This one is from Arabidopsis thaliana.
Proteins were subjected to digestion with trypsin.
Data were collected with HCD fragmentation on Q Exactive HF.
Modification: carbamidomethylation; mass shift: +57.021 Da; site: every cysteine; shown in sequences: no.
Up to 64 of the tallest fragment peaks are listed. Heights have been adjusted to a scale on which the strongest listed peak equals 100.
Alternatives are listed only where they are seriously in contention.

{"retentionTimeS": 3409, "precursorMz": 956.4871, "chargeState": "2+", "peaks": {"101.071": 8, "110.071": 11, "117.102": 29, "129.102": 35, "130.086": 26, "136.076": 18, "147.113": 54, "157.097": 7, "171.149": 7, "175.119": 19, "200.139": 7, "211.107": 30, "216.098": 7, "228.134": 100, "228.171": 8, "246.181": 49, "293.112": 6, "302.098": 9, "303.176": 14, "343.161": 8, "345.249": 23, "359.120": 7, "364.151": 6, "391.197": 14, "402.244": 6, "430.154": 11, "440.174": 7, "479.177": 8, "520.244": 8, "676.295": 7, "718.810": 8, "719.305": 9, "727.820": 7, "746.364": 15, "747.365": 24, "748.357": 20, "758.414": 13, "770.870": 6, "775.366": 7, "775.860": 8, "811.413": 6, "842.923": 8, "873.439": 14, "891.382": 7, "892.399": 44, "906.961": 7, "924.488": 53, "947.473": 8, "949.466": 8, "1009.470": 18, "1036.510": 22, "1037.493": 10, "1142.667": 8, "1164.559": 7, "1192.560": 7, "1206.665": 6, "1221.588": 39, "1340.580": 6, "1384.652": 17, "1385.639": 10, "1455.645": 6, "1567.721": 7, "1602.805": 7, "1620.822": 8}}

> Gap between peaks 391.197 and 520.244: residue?
The gap is 129.047, which matches glutamate (E), residue mass 129.043.

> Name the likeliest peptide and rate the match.
VQYEADFRPNM[Oxidation]SIVVK 95%

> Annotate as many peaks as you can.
[(228.134, "b2"), (147.113, "y1"), (924.488, "precursor-64^2+"), (246.181, "y2"), (129.102, "y1-18"), (211.107, "b2-17"), (130.086, "y1-17"), (345.249, "y3"), (1009.470, "b8"), (136.076, "immonium Y"), (391.197, "b3"), (719.305, "b12-17^2+"), (520.244, "b4"), (1142.667, "y10-64"), (479.177, "internal YEAD"), (228.171, "y2-18"), (947.473, "precursor-18^2+"), (718.810, "b12-18^2+"), (842.923, "y14^2+"), (101.071, "immonium Q"), (775.860, "b13-18^2+ isotope"), (727.820, "b12^2+"), (1567.721, "b13"), (775.366, "b13-18^2+"), (200.139, "a2"), (1206.665, "y10"), (364.151, "internal YEA"), (293.112, "internal YE")]

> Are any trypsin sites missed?
No site was missed.

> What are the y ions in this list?
y1, y2, y3, y10 and y14.

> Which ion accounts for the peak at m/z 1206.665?
m/z 1206.665 = y10; the last 10 residues (FRPNMSIVVK), charge 1+.

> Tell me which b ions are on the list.
b2, b3, b4, b8, b12 and b13.